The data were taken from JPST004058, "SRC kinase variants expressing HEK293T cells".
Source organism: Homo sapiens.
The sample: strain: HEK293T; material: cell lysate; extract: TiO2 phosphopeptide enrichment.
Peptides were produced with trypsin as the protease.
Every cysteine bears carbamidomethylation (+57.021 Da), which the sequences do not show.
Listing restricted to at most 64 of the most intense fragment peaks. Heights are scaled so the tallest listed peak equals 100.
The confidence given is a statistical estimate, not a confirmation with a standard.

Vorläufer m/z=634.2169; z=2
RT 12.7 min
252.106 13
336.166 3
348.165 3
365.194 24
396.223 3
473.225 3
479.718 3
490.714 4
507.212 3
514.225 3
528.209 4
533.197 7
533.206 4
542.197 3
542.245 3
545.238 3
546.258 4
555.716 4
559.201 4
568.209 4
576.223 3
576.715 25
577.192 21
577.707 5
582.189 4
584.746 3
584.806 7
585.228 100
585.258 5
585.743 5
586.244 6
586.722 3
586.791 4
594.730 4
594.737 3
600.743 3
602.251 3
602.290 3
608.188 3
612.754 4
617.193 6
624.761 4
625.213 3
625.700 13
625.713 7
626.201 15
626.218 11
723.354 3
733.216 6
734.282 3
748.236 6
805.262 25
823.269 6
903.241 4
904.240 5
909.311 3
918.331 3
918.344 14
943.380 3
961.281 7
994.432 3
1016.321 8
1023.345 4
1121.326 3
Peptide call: NHLGS[+79.9663]Y[+79.9663]ECK
Est. probability: 99%
Competing matches: n/a
Theoretical neutral mass: 1266.4142 Da
Precursor mass error: +4.0 ppm
Matched intensity: 56%
Backbone bonds with an ion: 5 of 8
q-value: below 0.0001
From protein: Splicing factor 3A subunit 2 (SF3A2, Q15428)
Residues: 49-57
Protein's organism: Homo sapiens
Fragment annotation: 252.106: b2 | 348.165: b3-NH3 | 365.194: b3 | 528.209: y8-H3PO4²⁺ | 577.192: y8²⁺ | 585.228: parent-H3PO4²⁺ | 625.213: parent-H2O²⁺ | 625.700: parent-NH3²⁺ | 626.201: parent-NH3²⁺ 13C | 748.236: y5-H3PO4 | 805.262: y6-H3PO4 | 903.241: y6 | 918.344: y7-H3PO4 | 961.281: b7 | 1016.321: y7 | 1023.345: b8-H3PO4 | 1121.326: b8